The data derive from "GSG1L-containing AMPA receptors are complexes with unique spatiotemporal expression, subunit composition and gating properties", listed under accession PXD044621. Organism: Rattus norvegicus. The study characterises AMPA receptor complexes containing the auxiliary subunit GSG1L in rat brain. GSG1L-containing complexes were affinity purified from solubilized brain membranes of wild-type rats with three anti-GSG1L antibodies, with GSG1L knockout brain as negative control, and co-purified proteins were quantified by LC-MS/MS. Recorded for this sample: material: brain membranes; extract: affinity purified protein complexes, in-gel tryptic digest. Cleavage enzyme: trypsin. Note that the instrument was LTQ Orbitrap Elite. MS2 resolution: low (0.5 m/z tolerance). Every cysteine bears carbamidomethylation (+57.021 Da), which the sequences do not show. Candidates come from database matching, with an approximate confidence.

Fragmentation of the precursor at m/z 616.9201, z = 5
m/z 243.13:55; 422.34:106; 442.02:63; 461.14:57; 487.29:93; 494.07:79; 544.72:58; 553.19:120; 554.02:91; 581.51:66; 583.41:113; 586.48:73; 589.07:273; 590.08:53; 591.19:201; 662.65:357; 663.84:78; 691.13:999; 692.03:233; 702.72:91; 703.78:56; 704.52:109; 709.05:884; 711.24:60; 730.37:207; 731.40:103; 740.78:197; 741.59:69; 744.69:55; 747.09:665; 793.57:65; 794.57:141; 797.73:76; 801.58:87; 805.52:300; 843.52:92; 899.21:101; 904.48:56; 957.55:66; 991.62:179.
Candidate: QQPTQFINPETPGYVGFANLPNQVHRK
ID confidence: good, 90%
Monoisotopic mass: 3079.5628 Da
Precursor mass error: +0.4 ppm
Matched intensity: 66%
Precursor neutral mass: 3079.564 Da
Explained peaks:
* 422.34 = y3-H2O or b7²⁺
* 494.07 = y13³⁺
* 583.41 = b5
* 589.07 = y10²⁺
* 662.65 = y11²⁺
* 691.13 = y12²⁺
* 709.05 = y19³⁺
* 730.37 = b6
* 731.40 = b6 M+1
* 740.78 = y13²⁺
* 747.09 = y20³⁺
* 801.58 = b14²⁺
* 843.52 = b7
* 899.21 = y16²⁺
* 957.55 = b8
* 991.62 = y8